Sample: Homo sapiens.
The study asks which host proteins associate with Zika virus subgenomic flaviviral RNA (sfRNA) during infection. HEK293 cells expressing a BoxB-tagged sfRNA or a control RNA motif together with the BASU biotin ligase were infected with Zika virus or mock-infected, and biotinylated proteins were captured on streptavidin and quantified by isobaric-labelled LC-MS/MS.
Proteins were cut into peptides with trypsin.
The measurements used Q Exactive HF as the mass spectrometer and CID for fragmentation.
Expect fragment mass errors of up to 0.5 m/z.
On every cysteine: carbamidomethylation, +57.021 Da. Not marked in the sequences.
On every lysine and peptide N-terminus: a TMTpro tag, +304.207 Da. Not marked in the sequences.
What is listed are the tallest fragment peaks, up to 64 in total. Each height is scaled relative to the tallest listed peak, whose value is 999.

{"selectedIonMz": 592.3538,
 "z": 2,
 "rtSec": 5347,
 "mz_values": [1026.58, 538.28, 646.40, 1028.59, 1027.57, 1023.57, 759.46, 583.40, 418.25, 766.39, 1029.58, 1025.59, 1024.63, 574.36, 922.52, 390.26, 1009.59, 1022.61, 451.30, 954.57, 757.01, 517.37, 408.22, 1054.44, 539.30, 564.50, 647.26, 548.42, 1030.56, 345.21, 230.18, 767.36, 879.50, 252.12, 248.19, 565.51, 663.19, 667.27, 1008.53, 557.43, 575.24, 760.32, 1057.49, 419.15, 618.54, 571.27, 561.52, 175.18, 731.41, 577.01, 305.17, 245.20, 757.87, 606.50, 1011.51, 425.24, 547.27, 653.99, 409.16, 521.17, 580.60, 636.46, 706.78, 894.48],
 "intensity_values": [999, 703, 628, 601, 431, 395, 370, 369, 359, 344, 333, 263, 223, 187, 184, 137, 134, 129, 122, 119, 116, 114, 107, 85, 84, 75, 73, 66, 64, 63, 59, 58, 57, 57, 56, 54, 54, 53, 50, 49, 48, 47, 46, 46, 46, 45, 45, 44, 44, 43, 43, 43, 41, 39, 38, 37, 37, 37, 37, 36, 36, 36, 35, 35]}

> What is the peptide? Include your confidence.
IVEIYSR 99%

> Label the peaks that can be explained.
175.18	y1
425.24	y3
538.28	y4
667.27	y5
766.39	y6
418.25	b1
517.37	b2
646.40	b3
759.46	b4
922.52	b5
1009.59	b6
245.20	y2-NH3
408.22	y3-NH3
521.17	y4-NH3
390.26	a1
618.54	a3
583.40	p-H2O^2
409.16	y3-NH3 isotope
419.15	b1 isotope
539.30	y4 isotope
647.26	b3 isotope
760.32	b4 isotope
767.36	y6 isotope

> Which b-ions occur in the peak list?
b1, b2, b3, b4, b5 and b6.

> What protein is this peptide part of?
GTP cyclohydrolase 1 (GCH1, P30793), residues 171 to 177.

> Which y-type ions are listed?
y1, y3, y4, y5 and y6.

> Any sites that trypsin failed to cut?
None.